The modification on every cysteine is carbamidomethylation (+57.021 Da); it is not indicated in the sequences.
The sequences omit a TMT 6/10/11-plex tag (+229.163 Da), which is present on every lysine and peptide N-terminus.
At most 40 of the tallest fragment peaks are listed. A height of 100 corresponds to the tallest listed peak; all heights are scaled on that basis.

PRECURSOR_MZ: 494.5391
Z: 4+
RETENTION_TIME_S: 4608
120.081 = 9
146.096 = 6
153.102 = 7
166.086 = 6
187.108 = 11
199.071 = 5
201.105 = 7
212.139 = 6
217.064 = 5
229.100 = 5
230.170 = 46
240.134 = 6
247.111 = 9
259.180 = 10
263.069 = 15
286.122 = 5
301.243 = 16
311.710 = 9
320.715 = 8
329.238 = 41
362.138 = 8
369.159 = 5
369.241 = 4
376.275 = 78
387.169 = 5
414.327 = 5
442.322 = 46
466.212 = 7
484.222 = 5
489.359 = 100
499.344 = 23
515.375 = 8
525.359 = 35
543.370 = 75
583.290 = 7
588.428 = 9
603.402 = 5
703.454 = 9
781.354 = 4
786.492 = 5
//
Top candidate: VLTPPMGTVM(+15.99)DVLK (55%); VLTPPM(+15.99)GTVMDVLK (40%)
The fragments leave the site open.
Taxon: Homo sapiens
Neutral mass: 1974.127 Da
Marked peaks under the best match: 201.105 -> internal PM-28, 229.100 -> internal PM, 230.170 -> intact tag, 247.111 -> internal VM(+15.99), 263.069 -> internal M(+15.99)D, 286.122 -> internal PMG, 301.243 -> a1, 329.238 -> b1, 362.138 -> internal VM(+15.99)D, 376.275 -> y1, 387.169 -> internal PMGT, 414.327 -> a2, 442.322 -> b2, 484.222 -> internal PPMGT, 489.359 -> y2, 515.375 -> a3, 525.359 -> b3-18, 543.370 -> b3, 583.290 -> internal PPMGTV, 588.428 -> y3, 703.454 -> y4, 786.492 -> y5-64

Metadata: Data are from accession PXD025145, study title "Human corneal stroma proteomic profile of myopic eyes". Sampled organism(s): Homo sapiens. Experimental condition: run type: fraction series; material: corneal stroma tissue (surgical lenticule); clinical group: myopia; tmt channels: low myopia (3 pools) and high myopia (3 pools); fraction: fraction 14. The digest was prepared with trypsin. The fragmentation method was HCD, and the measurements were made on Q Exactive.